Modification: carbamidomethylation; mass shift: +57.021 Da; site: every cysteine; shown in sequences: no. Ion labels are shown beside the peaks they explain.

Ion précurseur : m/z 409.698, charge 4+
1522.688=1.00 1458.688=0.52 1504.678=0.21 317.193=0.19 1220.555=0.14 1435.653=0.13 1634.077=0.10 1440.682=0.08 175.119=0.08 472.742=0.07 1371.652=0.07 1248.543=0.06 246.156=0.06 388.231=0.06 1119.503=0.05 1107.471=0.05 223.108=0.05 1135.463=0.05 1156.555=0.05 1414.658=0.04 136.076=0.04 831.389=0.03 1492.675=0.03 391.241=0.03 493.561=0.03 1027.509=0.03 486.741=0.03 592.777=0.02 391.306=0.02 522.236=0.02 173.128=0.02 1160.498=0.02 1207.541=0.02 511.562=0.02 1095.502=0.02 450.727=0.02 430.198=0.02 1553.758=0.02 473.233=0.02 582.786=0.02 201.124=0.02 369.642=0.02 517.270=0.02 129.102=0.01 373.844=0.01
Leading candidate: no peptide assigned

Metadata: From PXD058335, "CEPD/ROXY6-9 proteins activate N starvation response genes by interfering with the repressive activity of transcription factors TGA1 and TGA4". Biological source: Arabidopsis thaliana. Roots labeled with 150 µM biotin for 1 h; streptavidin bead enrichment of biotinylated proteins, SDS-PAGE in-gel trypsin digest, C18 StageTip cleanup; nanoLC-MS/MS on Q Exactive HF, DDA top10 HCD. Conditions of this sample: strain: Col-0; material: root; treatment: biotin 150 µM, 1 h; extract: streptavidin pull-down of biotinylated proteins. The digestion used trypsin. Recorded on Q Exactive HF. The peak lists were processed by MaxQuant, which moves fragments of known charge to their 1+ m/z.